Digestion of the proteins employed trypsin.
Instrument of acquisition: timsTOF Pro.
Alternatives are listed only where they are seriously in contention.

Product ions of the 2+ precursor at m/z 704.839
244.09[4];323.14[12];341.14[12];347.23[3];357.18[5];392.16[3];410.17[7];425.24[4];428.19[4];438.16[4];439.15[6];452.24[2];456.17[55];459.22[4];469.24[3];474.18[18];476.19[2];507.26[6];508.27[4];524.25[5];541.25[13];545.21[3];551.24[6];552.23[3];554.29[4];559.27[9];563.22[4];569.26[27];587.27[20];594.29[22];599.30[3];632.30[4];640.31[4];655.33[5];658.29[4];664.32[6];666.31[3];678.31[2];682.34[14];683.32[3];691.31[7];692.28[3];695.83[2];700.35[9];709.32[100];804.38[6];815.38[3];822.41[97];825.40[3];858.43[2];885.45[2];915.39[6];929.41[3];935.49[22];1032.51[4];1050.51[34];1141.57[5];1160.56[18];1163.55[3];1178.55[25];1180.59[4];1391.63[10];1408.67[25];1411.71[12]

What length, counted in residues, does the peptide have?
It has 12 residues.

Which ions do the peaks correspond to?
{"y3 +TVK": 347.23, "y4 +C(cam)": 507.26, "y5 +S": 594.29, "y6 +N(deam)": 709.32, "y7 +L": 822.41, "y8 +L": 935.49, "y9 +D": 1050.51, "y11 2+ +TQ": 640.31, "b4": 474.18, "b5 +L": 587.27, "b6 +L": 700.35, "b7 +N(deam)": 815.38, "y6-H2O": 691.31, "y6-NH3": 692.28, "y7-H2O": 804.38, "y9-H2O": 1032.51, "y10-H2O": 1160.56, "b3-H2O": 341.14, "b4-H2O": 456.17, "b5-H2O": 569.26, "b6-H2O": 682.34, "b6-NH3": 683.32, "a5": 559.27, "precursor-H2O 2+": 695.83, "precursor": 1408.67}

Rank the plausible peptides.
1) ETQDLLN(deam)SC(cam)TVK: 99%

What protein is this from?
Chemotaxis protein MotB (SAMN05444388_11065, A0A1M5SNU0), residues 32 to 43 (other genes whose proteins hold it: 1).

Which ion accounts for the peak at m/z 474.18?
That's b4 at m/z 474.18, in other words the first 4 residues (ETQD), charge 1+.

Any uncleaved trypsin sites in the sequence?
None were missed.

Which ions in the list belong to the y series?
y3, y4, y5, y6, y7, y8, y9 and y11.